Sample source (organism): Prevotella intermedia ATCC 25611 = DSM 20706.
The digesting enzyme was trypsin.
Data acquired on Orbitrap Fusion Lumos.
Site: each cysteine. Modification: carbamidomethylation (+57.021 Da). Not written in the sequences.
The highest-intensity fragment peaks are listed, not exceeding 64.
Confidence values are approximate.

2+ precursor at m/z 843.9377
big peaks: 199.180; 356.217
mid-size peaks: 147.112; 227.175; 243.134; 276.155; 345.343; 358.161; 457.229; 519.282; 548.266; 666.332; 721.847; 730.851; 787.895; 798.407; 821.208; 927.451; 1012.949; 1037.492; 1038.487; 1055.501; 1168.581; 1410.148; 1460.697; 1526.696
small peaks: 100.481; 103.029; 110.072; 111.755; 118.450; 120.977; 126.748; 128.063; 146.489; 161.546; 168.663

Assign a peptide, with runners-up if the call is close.
IIEYIQEHISENAK 99%

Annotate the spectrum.
- a2, 199.18
- b3, 356.22
- b2, 227.18
- y9, 1055.50
- y7, 798.41
- y5, 548.27
- y9-NH3, 1038.49
- y12, 1460.70
- y8, 927.45
- b4, 519.28
- y11++, 666.33
- y12-H2O++, 721.85
- y12++, 730.85
- y9-H2O, 1037.49
- internal-IE, 243.13
- y1, 147.11
- Imm-H, 110.07

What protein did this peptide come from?
4-hydroxy-3-methylbut-2-enyl diphosphate reductase (ispH, A0A0S3UGF2), residues 198 to 211.

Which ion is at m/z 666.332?
At m/z 666.332 the ion is y11++, which denotes the last 11 residues (YIQEHISENAK), charge 2+.

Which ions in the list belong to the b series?
b2, b3 and b4.